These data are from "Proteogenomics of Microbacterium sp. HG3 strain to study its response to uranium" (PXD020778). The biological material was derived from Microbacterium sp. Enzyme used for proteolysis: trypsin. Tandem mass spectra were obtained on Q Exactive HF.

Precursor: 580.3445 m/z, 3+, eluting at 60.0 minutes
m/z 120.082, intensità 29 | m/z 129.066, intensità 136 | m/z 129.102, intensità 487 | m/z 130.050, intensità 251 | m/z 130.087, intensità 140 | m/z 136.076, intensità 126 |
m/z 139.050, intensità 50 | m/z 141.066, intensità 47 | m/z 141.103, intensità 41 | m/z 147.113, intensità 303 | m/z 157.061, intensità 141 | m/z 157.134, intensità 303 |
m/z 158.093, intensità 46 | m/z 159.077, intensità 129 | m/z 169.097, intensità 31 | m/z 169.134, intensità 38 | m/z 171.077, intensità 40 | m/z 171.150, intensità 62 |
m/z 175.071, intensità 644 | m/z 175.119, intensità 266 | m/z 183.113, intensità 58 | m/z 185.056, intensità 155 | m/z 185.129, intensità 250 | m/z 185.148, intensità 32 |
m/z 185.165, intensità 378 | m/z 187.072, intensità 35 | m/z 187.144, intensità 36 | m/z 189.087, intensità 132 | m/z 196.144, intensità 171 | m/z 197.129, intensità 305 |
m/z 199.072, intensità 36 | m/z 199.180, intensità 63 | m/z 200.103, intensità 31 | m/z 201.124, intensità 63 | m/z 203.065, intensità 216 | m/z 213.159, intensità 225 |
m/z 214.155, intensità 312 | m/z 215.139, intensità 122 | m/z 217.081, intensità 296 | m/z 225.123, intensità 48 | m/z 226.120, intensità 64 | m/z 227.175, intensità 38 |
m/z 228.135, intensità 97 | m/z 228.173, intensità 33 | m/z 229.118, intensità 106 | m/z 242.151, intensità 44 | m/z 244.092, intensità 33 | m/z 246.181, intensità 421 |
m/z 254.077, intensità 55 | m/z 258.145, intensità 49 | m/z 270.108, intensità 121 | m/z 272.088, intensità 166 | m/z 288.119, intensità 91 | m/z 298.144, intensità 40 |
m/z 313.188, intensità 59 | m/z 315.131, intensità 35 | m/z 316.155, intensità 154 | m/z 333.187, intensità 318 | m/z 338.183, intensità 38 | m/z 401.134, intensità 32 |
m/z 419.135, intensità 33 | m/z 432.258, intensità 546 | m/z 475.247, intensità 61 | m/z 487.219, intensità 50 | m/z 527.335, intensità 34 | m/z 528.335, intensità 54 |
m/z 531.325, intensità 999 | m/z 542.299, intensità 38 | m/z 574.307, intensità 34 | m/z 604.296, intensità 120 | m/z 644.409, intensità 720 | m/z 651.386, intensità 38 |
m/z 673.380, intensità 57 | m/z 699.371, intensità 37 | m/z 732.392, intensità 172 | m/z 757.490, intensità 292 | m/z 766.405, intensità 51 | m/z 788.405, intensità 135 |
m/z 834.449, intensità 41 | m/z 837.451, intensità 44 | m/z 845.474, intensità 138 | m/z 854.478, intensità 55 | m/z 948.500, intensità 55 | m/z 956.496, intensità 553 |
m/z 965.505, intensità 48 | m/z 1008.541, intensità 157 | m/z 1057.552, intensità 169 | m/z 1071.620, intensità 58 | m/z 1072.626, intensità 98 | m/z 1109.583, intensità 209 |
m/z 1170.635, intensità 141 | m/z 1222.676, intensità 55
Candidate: QLANKLDAQLIVVGTR, probability 99%
Explained intensity: 30%
Neutral mass: 1738.012 Da
Order not fixed by the main ion series: Q1-L2, N4-L6, D7-A8, G14-T15
Interpreted peaks: 158.093 (y(1)-NH3) | 175.119 (y(1)) | 214.155 (a(2)) | 225.123 (b(2)-NH3) | 242.151 (b(2)) | 258.145 (internal VGT) | 313.188 (b(3)) | 315.131 (internal DAQ) | 333.187 (y(3)) | 432.258 (y(4)) | 531.325 (y(5)) | 644.409 (y(6)) | 651.386 (b(6)-NH3) | 757.490 (y(7)) | 766.405 (b(7)-NH3) | 837.451 (b(8)-NH3) | 854.478 (b(8)) | 965.505 (b(9)-NH3) | 1071.620 (y(10))
Probably mixed in: DSSEVLTYIKENDVK (3+, m/z 580.63): 147.113 (y(1)) | 203.065 (b(2)) | 246.181 (y(2)) | 604.296 (y(5)) | 732.392 (y(6)) | 845.474 (y(7)) | 1008.541 (y(8)) | 1109.583 (y(9)) | 1222.676 (y(10))